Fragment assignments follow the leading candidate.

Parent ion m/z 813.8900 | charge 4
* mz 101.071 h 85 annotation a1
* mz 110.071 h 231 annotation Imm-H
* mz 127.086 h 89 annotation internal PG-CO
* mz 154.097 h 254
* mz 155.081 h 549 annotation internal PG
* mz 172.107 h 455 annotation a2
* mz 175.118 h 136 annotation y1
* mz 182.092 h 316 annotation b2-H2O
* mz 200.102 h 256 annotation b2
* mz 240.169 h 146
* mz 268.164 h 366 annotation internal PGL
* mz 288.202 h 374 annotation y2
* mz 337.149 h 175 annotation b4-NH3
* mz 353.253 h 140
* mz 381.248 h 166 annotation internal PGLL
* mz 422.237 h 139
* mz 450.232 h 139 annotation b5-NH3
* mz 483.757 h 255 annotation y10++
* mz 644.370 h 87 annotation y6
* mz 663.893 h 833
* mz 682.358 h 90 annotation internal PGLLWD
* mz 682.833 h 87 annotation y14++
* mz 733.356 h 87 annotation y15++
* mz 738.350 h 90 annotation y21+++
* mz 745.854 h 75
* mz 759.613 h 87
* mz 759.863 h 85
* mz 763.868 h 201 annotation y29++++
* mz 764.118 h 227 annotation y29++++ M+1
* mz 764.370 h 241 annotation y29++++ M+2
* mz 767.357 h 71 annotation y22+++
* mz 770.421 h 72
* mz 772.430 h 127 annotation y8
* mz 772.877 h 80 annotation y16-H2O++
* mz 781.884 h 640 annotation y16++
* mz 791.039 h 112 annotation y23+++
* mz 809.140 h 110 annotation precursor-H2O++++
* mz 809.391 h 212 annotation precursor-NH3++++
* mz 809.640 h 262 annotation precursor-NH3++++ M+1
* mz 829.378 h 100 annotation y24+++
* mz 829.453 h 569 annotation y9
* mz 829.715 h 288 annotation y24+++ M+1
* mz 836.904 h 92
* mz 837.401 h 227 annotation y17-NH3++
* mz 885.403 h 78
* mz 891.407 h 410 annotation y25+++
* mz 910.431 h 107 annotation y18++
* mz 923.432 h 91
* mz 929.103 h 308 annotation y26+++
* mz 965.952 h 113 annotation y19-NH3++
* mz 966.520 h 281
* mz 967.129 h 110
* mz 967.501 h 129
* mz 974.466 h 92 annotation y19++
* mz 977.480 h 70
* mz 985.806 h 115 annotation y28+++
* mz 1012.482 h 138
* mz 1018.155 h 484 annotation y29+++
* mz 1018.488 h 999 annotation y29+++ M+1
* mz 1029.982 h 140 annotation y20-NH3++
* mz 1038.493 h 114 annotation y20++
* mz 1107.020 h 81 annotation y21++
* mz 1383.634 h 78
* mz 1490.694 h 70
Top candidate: QAPGLLWDASHQQEQPTSSSHHGGAGAVEIR with an M+1 precursor
Match confidence: very likely
Elemental formula: C138H211N45O47 | Calculated monoisotopic mass: 3250.5504 Da | Matched intensity: 78% | Cleavages seen: 20 of 30 | Protein: Bcl2-associated agonist of cell death (BAD, Q92934) | Species: Homo sapiens | Neutral mass: 3251.531 Da (M+1 peak) | Order not shown by the fragments: Q1-A2, G4-L5, E14-Q15, S18-H21, G24-A25, G26-E29

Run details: Sample source (organism): Homo sapiens. Sample conditions: strain: HEK293; material: cells; extract: total proteome; method: SILAC labelling; fraction: 11. Protease: trypsin. The fragments were produced by HCD.